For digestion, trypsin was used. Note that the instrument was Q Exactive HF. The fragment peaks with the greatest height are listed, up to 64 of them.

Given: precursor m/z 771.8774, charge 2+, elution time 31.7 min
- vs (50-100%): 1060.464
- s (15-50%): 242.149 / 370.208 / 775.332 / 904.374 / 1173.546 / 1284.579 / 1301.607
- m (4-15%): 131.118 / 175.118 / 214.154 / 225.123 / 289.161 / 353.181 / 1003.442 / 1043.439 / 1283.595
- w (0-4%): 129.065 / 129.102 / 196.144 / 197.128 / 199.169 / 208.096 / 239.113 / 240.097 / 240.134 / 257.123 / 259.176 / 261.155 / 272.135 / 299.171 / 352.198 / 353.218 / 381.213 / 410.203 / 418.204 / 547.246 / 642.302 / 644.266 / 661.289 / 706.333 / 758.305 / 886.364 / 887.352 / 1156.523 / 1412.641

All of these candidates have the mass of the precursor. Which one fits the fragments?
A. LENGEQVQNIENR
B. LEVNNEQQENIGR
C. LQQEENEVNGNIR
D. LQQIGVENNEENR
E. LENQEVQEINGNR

Option: D; peptide: LQQIGVENNEENR.

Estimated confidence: firm, 99%
Fragment assignments: 175.118: y1 | 214.154: a2 | 225.123: b2-NH3 | 242.149: b2 | 257.123: int QQ | 272.135: y2-NH3 | 289.161: y2 | 299.171: int QIG | 352.198: b3-H2O | 353.181: b3-NH3 | 370.208: b3 | 418.204: y3 | 547.246: y4 | 642.302: y11-H2O++ | 644.266: y5-NH3 | 661.289: y5 | 706.333: y12-H2O++ | 758.305: y6-NH3 | 775.332: y6 | 886.364: y7-H2O | 887.352: y7-NH3 | 904.374: y7 | 1003.442: y8 | 1043.439: y9-NH3 | 1060.464: y9 | 1156.523: y10-NH3 | 1173.546: y10 | 1283.595: y11-H2O | 1284.579: y11-NH3 | 1301.607: y11 | 1412.641: y12-NH3